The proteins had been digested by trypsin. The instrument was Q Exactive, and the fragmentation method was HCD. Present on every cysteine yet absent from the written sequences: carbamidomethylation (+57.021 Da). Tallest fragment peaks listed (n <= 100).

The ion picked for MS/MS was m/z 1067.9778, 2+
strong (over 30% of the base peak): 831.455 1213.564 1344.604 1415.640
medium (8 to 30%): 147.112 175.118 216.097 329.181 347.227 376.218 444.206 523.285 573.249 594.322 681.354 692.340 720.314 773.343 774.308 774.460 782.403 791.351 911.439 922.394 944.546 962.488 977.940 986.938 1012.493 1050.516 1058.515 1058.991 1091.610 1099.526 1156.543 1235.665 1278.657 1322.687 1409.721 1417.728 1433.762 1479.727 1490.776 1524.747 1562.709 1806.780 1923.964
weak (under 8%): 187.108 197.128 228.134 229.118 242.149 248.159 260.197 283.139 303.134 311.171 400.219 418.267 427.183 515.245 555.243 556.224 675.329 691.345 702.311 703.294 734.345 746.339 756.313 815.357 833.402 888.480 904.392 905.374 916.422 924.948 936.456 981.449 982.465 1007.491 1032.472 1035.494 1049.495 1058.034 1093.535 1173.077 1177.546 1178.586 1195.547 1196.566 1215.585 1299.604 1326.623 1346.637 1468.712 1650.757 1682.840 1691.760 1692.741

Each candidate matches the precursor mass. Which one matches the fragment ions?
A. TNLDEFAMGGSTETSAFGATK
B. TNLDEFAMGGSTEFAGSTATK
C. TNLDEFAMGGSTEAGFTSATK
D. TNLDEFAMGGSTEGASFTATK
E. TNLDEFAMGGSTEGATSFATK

A fits best. b and y ion matches: 24 for A, 20 for B, 20 for C, 20 for D and 20 for E.

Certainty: firm, 99%
Labelled peaks: 147.112 y1, 248.159 y2, 376.218 y4, 523.285 y5, 594.322 y6, 681.354 y7, 782.403 y8, 911.439 y9, 1012.493 y10, 1099.526 y11, 1156.543 y12, 1213.564 y13, 1344.604 y14, 1415.640 y15, 1562.709 y16, 1691.760 y17, 1806.780 y18, 216.097 b2, 329.181 b3, 444.206 b4, 573.249 b5, 720.314 b6, 791.351 b7, 922.394 b8, 1195.547 y13-H2O, 311.171 b3-H2O, 427.183 b4-NH3, 555.243 b5-H2O, 556.224 b5-NH3, 702.311 b6-H2O, 703.294 b6-NH3, 773.343 b7-H2O, 905.374 b8-NH3, 228.134 internal NL, 229.118 internal LD